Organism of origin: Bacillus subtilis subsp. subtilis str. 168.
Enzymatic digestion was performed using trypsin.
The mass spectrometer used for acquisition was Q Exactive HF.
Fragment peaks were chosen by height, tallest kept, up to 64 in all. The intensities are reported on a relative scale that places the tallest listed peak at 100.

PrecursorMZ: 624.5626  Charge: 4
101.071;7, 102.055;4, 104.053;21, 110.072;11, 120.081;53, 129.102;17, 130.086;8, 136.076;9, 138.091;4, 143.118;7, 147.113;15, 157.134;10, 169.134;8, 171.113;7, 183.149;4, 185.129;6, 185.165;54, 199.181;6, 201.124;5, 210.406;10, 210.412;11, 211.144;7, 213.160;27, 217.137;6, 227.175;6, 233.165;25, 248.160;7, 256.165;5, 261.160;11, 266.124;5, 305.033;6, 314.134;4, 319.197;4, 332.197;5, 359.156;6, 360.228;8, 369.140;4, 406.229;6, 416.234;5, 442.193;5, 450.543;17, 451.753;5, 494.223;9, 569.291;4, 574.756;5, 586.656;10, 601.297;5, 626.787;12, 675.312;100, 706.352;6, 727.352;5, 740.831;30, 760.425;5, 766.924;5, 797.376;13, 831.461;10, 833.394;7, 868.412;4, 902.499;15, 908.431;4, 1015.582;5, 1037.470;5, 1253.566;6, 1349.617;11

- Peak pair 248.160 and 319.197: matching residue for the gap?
  Taking the difference yields 71.037, in agreement with alanine (A), residue mass 71.037.

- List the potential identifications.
  VIFIASEAAIMPSQEMAHYSATK
Posterior probability: 99%

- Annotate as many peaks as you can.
  675.31 = y12++; 185.17 = a2; 120.08 = immonium F; 740.83 = y13++; 213.16 = b2; 233.17 = internal IF-CO; 104.05 = immonium M; 450.54 = y12+++; 129.10 = y1-H2O; 902.50 = b9; 147.11 = y1; 797.38 = y14++; 626.79 = y11++; 261.16 = internal IF; 110.07 = immonium H; 1349.62 = y12; 831.46 = b8; 157.13 = internal IA-CO; 494.22 = y13+++; 136.08 = immonium Y; 360.23 = b3; 130.09 = y1-NH3; 248.16 = y2; 101.07 = immonium Q; 706.35 = y6; 185.13 = internal IA; 359.16 = internal ASEA; 406.23 = y4; 760.43 = b7; 442.19 = internal PSQE; 1015.58 = b10; 256.17 = internal AAI; 1037.47 = y9; 332.20 = internal FIA; 574.76 = y10-NH3++; 102.06 = immonium E; 868.41 = y16++; 908.43 = y8; 569.29 = y5; 319.20 = y3